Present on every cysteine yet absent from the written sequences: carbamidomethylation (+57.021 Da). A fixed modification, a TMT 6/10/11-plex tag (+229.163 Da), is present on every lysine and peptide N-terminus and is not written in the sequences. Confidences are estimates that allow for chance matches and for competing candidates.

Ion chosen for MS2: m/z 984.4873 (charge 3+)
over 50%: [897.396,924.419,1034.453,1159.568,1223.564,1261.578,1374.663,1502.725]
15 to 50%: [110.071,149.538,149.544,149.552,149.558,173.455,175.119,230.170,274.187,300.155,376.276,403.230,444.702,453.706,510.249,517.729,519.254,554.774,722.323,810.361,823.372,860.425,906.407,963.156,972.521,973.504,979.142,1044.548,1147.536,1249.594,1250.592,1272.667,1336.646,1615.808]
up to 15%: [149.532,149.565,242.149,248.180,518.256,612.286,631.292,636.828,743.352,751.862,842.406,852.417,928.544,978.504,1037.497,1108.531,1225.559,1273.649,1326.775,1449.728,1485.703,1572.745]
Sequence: M(ox)SEETTLADLLQLNLHSYEDEVR [99%]
Precursor error: -1.1 ppm | Matched intensity: 65% | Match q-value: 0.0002 | Order taken from the database: M1-E4, Y18-E19
Labelled peaks: {"y8+": 1034.453, "y7+": 897.396, "y10+": 1261.578, "b9+": 1223.564, "b9-CH4SO+": 1159.568, "y11+": 1374.663, "b6+": 924.419, "y12+": 1502.725, "precursor-CH4SO+++": 963.156, "y9+": 1147.536, "y3+": 403.230, "y6+": 810.361, "y1+": 175.119, "cleaved tag": 230.170, "y2+": 274.187, "y8++": 517.729, "b5+": 823.372, "b6-H2O+": 906.407, "b10+": 1336.646, "y13+": 1615.808, "int(LAD)": 300.155, "b7-CH4SO+": 973.504, "imm. H": 110.071, "b4+": 722.323, "b11+": 1449.728, "y12-NH3+": 1485.703, "b8+": 1108.531, "b7+": 1037.497, "y10++": 631.292, "y12-NH3++": 743.352, "y12++": 751.862, "y4+": 518.256, "int(LQ)": 242.149}

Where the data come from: Sample organism: Homo sapiens. Sample conditions: material: sperm from semen; clinical group: normal. Proteins were digested with trypsin. Spectra were recorded on Orbitrap Fusion using HCD fragmentation.